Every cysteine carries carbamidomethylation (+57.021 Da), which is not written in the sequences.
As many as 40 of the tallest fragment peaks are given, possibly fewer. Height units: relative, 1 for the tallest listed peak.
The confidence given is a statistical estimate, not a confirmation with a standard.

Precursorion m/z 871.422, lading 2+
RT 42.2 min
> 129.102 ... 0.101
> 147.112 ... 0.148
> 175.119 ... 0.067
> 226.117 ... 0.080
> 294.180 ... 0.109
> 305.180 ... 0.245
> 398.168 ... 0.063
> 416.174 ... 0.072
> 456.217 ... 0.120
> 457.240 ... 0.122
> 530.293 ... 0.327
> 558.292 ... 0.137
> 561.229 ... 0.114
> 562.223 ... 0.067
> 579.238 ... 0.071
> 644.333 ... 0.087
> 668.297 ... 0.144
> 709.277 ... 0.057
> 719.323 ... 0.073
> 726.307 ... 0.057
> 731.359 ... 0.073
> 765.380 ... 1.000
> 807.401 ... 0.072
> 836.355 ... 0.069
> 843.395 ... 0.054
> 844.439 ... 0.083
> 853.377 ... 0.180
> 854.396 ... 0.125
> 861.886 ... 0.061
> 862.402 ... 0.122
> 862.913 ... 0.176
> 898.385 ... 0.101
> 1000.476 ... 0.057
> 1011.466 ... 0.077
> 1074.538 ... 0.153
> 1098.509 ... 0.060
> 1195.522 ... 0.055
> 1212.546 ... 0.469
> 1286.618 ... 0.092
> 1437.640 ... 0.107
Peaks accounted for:
- 147.112: y1 +K
- 305.180: y3 +SA
- 530.293: y5 +PQ
- 644.333: y6 +N
- 731.359: y7 +S
- 844.439: y8 +L
- 1074.538: y10 +TE
- 1286.618: y12 +PD
- 765.380: y14(2+) +SR
- 456.217: b4
- 668.297: b6 +PD
- 898.385: b8 +TE
- 1011.466: b9 +L
- 1098.509: b10 +S
- 1212.546: b11 +N
- 1437.640: b13 +PQ
- 719.323: b13(2+)
- 129.102: y1-18
- 1195.522: b11-17
- 862.402: parent-18(2+)
- 862.913: parent-17(2+)
- 226.117: int PQ
Call: PDSRPDTELSNPQSAK - 0.99
Molecular formula: C71H116N22O29
Calculated monoisotopic mass: 1740.8279 Da
Neutral mass: 1740.829 Da
Order not fixed by the main ion series: P1-D2, S3-R4, P5-D6, T7-E8, P12-Q13, S14-A15

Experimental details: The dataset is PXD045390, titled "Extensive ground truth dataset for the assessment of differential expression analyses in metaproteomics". The digest was prepared with trypsin. Instrument = Orbitrap Exploris 480; fragmentation = HCD.